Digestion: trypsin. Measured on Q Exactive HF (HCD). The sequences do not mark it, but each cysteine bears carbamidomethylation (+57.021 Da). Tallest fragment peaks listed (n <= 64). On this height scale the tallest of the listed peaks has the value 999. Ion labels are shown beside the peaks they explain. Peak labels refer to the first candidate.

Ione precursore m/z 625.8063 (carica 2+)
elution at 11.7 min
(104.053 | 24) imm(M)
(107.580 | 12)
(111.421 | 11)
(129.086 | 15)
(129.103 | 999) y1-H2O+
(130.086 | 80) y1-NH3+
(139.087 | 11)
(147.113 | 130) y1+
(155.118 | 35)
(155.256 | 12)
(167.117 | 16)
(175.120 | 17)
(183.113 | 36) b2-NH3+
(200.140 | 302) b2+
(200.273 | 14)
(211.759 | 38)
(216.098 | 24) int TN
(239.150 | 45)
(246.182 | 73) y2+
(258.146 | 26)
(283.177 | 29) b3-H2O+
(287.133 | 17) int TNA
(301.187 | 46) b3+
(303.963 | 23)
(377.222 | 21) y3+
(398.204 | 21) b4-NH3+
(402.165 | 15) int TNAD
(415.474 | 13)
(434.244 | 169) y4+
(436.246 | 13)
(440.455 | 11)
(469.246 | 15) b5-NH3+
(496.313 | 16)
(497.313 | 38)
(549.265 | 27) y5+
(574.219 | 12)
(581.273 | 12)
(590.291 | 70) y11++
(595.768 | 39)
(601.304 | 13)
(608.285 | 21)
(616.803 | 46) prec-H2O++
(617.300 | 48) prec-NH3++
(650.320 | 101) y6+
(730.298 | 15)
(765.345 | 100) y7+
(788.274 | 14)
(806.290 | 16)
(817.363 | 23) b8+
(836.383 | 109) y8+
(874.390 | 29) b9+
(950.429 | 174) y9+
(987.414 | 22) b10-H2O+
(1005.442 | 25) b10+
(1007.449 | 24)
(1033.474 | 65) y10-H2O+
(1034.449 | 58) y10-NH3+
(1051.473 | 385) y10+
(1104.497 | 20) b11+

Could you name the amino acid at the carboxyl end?
Lysine (K)

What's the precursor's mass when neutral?
Neutral mass: 1249.598 Da; formula: (m/z − 1.00728) × 2.

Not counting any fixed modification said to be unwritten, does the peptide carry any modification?
No, none.

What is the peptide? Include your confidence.
- AKTNADTDGMVK (99%)

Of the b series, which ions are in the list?
b2, b3, b8, b9, b10 and b11.